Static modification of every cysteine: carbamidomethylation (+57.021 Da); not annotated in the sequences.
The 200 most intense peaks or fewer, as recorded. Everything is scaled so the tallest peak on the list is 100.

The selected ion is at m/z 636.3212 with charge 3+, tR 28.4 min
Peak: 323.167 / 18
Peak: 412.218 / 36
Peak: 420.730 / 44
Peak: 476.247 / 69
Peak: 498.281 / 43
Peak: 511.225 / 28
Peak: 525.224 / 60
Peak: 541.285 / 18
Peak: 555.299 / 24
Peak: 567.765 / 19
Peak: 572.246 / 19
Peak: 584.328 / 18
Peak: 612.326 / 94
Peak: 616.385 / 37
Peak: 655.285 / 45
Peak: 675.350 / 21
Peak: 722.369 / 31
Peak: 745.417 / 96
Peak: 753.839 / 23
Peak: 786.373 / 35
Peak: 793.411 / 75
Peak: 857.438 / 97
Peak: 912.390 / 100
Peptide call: YRYGDEQHLEEALKR
Estimated probability: 90%
Modified residues: none; Calculated mass: 1905.9333 Da; Share of listed intensity explained: 38%; Backbone bonds with an ion: 5 of 14; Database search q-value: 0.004; Order not fixed by the main ion series: Y1-D5, E6-Q7, E11-R15
Peak assignments: 912.390 is b7+, 745.417 is y6+, 525.224 is b8++, 655.285 is b5+, 498.281 is y8++, 616.385 is y5+, 675.350 is y11-H2O++

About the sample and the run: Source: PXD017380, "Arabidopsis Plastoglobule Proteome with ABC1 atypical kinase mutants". This one is from Arabidopsis thaliana. The proteins were cleaved with trypsin. The peptides were measured on Q Exactive.